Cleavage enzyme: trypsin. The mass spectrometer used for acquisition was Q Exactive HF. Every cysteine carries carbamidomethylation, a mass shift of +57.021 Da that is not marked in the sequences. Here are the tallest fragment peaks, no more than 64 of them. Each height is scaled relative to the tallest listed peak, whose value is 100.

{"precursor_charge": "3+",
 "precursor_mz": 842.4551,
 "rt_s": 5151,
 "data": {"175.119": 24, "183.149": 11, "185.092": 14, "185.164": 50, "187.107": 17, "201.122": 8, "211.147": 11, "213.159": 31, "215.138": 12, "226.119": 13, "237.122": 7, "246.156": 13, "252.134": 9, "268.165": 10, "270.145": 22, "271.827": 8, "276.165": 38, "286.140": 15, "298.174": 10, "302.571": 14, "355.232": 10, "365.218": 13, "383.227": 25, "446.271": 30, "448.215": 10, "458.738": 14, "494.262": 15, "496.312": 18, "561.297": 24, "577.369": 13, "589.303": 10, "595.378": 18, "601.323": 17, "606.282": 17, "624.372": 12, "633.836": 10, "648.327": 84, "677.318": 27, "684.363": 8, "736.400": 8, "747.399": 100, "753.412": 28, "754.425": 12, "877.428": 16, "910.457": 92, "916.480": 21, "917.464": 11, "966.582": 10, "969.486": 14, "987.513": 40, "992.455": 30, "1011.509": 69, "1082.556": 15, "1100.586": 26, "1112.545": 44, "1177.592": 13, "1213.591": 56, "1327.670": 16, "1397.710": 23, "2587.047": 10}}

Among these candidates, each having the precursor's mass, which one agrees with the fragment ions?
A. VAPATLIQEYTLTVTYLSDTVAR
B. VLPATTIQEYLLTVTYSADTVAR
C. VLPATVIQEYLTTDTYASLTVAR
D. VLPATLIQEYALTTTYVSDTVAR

D.

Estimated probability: 0.99
Explained peaks: 175.119 [y1], 185.164 [a2], 187.107 [int. VS], 201.122 [int. TV], 213.159 [b2], 215.138 [int. TL], 246.156 [y2], 252.134 [int. PAT-H2O], 270.145 [int. PAT], 355.232 [int. LIQ], 383.227 [int. LPAT], 446.271 [y4], 496.312 [int. PATLI], 561.297 [y5], 577.369 [b6-H2O], 595.378 [b6], 624.372 [int. PATLIQ], 648.327 [y6], 747.399 [y7], 910.457 [y8], 1011.509 [y9], 1112.545 [y10], 1213.591 [y11], 1397.710 [y13]